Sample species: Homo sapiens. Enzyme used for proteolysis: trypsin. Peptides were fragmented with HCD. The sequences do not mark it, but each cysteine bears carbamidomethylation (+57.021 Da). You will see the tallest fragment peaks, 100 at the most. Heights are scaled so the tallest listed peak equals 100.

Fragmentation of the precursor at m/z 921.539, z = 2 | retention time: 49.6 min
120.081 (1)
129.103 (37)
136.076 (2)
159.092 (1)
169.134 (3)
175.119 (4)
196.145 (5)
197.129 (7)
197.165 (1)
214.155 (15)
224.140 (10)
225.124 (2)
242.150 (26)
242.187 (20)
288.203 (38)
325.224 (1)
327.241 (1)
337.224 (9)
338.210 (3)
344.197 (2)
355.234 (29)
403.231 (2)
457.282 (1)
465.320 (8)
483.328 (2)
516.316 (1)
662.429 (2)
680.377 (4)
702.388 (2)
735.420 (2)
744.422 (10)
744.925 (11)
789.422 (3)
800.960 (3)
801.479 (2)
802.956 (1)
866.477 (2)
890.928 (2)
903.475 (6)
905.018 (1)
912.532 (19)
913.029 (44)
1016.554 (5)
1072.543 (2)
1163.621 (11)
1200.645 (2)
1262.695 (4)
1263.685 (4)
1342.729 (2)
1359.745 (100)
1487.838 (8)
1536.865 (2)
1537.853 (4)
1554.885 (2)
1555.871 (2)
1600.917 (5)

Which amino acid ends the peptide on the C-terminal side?
Arginine (R)

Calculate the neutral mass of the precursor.
Evaluating 2 × (m/z − 1.00728) gives 1841.063 Da.

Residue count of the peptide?
Peptide length = 15 residues.

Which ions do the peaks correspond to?
  175.12 y(1) +R
  288.20 y(2) +L
  403.23 y(3) +D
  516.32 y(4) +I
  702.39 y(5) +W
  789.42 y(6) +S
  903.48 y(7) +N
  1016.55 y(8) +L
  1163.62 y(9) +F
  1262.70 y(10) +V
  1359.75 y(11) +P
  680.38 y(11)++
  1487.84 y(12) +K
  744.42 y(12)++
  1600.92 y(13) +L
  800.96 y(13)++
  242.15 b(2) +QL
  355.23 b(3) +L
  483.33 b(4) +K
  1554.89 b(13)
  1342.73 y(11)-NH3
  735.42 y(12)-H2O++
  224.14 b(2)-H2O
  225.12 b(2)-NH3
  337.22 b(3)-H2O
  338.21 b(3)-NH3
  465.32 b(4)-H2O
  662.43 b(6)-NH3
  1536.87 b(13)-H2O
  1537.85 b(13)-NH3
  214.16 a(2)
  327.24 a(3)
  912.53 precursor-H2O++
  913.03 precursor-NH3++
  169.13 internal-PV-CO
  197.13 internal-PV
  242.19 internal-LK
  325.22 internal-KPV
  344.20 internal-PVF
  457.28 internal-PVFL
  120.08 imm F
  159.09 imm W
  744.93 y(12)++ isotope

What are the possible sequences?
QLLKPVFLNSWIDLR
Est. probability: 99%

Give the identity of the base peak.
The peak at m/z 1359.745 is the ion y(11), which here means the last 11 residues (PVFLNSWIDLR), charge 1+.

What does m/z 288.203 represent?
The peak at m/z 288.203 is y(2): the last 2 residues (LR), charge 1+.

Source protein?
ERI1 exoribonuclease 2 (ERI2, A8K979), residues 169 to 183.